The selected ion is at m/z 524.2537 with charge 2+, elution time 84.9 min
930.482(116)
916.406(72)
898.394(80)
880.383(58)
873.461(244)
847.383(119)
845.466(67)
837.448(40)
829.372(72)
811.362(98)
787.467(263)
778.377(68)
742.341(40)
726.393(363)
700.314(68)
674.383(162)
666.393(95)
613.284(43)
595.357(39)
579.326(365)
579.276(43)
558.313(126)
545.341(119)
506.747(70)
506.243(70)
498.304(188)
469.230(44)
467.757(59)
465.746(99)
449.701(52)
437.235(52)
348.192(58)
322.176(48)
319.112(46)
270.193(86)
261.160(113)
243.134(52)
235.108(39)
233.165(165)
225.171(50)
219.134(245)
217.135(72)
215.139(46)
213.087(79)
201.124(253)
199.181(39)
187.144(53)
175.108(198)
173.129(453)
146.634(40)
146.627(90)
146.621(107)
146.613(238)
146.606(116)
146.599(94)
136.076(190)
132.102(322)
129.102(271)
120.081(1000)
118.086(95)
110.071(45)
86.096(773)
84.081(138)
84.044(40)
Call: SLFSGSYSSL, 0.50 or SFLSSGYSSI, 0.45
Identified fragments, taking the likeliest candidate:
m/z 132.102: y1
m/z 219.134: y2
m/z 469.230: y4
m/z 613.284: y6
m/z 700.314: y7
m/z 847.383: y8
m/z 201.124: b2
m/z 348.192: b3
m/z 579.276: b6
m/z 742.341: b7
m/z 829.372: b8
m/z 916.406: b9
m/z 811.362: b8-H2O
m/z 898.394: b9-H2O
m/z 173.129: a2
m/z 233.165: int(LF-CO)
m/z 235.108: int(FS)
m/z 261.160: int(LF)
m/z 86.096: imm L/I
m/z 120.081: imm F
m/z 136.076: imm Y
Another precursor seems to contribute: RLPPDFFGV/2 at m/z 524.29, with y1 118.086, y2 175.108, b2 270.193, y3 322.176, b5 579.326, b6 726.393, y7 778.377, b7 873.461, b8 930.482

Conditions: The sample comes from Homo sapiens. Conditions of this sample: run type: fraction series; strain: SK-N-MC expressing HLA-A*02:01; material: cells; health: Ewing sarcoma; treatment: interferon gamma; dose: 100 IU/mL; time: 24 h; extract: HLA class I peptides (bb7.2 immunoprecipitation); fraction: 5. No digest: the peptides were measured without adding a protease. The fragmentation method was HCD, and the measurements were made on Orbitrap Fusion.